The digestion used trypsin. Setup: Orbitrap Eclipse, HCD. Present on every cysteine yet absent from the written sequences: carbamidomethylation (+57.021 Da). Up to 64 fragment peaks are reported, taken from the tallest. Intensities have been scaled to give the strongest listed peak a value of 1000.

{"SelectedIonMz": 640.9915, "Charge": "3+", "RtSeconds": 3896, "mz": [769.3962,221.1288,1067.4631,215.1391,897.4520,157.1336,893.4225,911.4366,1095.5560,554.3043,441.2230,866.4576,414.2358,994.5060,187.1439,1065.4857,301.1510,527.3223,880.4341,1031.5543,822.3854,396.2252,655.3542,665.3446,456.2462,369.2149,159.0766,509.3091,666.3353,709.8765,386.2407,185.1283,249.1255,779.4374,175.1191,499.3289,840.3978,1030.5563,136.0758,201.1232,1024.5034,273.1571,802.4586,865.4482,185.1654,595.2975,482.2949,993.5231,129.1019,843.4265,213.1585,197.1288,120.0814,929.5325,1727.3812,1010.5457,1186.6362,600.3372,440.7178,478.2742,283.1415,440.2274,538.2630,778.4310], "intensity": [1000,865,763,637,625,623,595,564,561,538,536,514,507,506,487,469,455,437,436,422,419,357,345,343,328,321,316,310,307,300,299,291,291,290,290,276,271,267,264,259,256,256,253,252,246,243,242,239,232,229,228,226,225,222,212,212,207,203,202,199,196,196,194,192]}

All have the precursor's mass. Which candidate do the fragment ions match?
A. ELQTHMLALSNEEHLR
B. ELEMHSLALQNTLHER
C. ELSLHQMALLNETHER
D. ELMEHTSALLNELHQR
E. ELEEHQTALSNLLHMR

B - ELEMHSLALQNTLHER. Match counts for b and y ions: 2 for A, 11 for B, 2 for C, 2 for D and 1 for E.

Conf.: very strong
Ions assigned: 175.12 is y(1), 215.14 is a(2), 440.23 is y(7)-H2O^2+, 440.72 is y(7)-NH3^2+, 441.22 is y(3), 554.30 is y(4), 655.35 is y(5), 709.88 is y(12)^2+, 769.40 is y(6), 822.39 is b(7)-H2O, 840.40 is b(7), 880.43 is y(7)-NH3, 893.42 is b(8)-H2O, 897.45 is y(7), 911.44 is b(8), 993.52 is y(8)-NH3, 1010.55 is y(8), 1024.50 is b(9)